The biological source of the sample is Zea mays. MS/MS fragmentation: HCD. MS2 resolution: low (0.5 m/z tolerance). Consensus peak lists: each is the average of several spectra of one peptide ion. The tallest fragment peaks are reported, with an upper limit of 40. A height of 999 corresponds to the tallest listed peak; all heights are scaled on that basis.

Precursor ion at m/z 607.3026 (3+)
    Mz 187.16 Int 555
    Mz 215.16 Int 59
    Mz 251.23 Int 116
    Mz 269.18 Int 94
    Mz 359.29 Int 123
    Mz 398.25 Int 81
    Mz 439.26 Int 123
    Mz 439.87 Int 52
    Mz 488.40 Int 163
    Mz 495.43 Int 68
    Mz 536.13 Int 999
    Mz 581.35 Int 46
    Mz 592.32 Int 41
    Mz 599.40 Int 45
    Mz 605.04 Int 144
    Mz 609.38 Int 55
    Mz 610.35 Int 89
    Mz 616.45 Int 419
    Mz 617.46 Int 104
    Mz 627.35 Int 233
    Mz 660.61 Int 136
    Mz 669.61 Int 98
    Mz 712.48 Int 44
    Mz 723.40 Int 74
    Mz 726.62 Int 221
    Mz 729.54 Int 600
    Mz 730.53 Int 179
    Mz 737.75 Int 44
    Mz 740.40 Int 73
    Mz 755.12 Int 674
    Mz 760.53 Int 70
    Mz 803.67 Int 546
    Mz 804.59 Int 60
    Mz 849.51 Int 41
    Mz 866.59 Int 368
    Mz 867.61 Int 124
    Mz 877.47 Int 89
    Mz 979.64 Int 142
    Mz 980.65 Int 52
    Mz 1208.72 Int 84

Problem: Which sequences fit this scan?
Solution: DVPGNENDLHLQELAR (prob. 99%)

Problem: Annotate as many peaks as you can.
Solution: 359.29 = y3 | 488.40 = y4 | 616.45 = y5 | 729.54 = y6 | 866.59 = y7 | 979.64 = y8 | 1208.72 = y10 | 605.04 = y10^2+ | 669.61 = y11^2+ | 726.62 = y12^2+ | 755.12 = y13^2+ | 803.67 = y14^2+ | 536.13 = y14^3+ | 215.16 = b2 | 599.40 = y5-17 | 712.48 = y6-17 | 849.51 = y7-17 | 660.61 = y11-18^2+ | 187.16 = a2 | 617.46 = y5 13C | 730.53 = y6 13C | 867.61 = y7 13C | 980.65 = y8 13C

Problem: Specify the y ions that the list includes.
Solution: y3, y4, y5, y6, y7, y8, y10, y11, y12, y13 and y14.